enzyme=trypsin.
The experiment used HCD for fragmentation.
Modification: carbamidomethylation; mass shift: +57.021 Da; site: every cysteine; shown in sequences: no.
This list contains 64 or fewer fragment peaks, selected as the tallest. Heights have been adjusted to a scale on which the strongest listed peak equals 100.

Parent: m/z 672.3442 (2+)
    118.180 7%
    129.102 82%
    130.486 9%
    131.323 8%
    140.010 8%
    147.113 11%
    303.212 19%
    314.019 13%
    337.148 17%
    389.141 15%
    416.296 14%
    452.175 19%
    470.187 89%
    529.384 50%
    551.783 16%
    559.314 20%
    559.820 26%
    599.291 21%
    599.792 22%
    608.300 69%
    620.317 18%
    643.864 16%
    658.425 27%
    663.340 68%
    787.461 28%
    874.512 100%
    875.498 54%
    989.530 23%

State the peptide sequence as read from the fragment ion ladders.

Since the precursor at m/z 672.3442 has charge 2+, its neutral mass is 1342.674 Da.

y series, read from the C-terminus, beginning at water plus a proton (19.018):
y1 147.113: +128.095 = K
y2 303.212: +156.099 = R
y3 416.296: +113.084 = L/I
y4 529.384: +113.088 = L/I
y5 658.425: +129.041 = E
y6 787.461: +129.036 = E
y7 874.512: +87.051 = S
y8 989.530: +115.018 = D
The last y ion falls 354.15 short of MH+, which corresponds to a gap that this step does not resolve

Putting the steps together: [gap 354.15]DSEELLRK. This is not a full sequence. Mass does not tell L from I, so L stands for either.

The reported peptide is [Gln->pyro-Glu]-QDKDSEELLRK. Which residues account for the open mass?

354.15 Da is [Gln->pyro-Glu]-QDK, whose residues add up to 354.154.
Calculated mass 1342.673 Da; observed 1342.674 Da.

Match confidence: confident, 99%
Labelled peaks: y1 147.113; y2 303.212; y3 416.296; y4 529.384; y5 658.425; y6 787.461; y7 874.512; y8 989.530; y9^2 559.314; b4 470.187; b10^2 599.291; y1-H2O 129.102; b3-H2O 337.148; b4-H2O 452.175; parent-H2O^2 663.340; y9^2 M+1 559.820; b10^2 M+1 599.792